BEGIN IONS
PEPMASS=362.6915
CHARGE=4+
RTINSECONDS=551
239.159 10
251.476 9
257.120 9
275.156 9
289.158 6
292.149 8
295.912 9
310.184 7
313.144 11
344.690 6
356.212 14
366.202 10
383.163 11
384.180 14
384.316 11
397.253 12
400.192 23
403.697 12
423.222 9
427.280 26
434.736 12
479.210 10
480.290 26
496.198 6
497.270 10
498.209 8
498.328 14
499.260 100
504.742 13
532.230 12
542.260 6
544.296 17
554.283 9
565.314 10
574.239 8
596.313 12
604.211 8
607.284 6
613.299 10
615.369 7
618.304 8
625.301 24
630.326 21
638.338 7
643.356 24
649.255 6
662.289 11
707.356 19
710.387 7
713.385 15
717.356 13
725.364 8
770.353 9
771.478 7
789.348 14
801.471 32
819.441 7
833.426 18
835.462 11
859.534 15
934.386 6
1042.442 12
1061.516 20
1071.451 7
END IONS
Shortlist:
  VRAGDNKYM[Oxidation]HLK: highly likely, 90%
Modifications: oxidation on M9
Calculated monoisotopic mass: 1446.7402 Da
Cleavages seen: 5 of 11
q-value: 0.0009
Protein match: Cystatin-A (CSTA, P01040)
Protein positions: 57-68
Protein's organism: Homo sapiens
Precursor neutral mass: 1446.737 Da
What each peak is:
ion	m/z
b3-NH3	310.184
y3	397.253
int(RAGD)	400.192
y4-CH4SO	480.290
b5	499.260
y4	544.296
b6	613.299
y5-CH4SO	643.356
y5	707.356
y6	835.462

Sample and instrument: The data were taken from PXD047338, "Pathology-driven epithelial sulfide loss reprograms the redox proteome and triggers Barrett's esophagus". This one is from Homo sapiens. Conditions of this sample: material: esophageal biopsy. Digested with trypsin. Instrument = timsTOF Pro 2.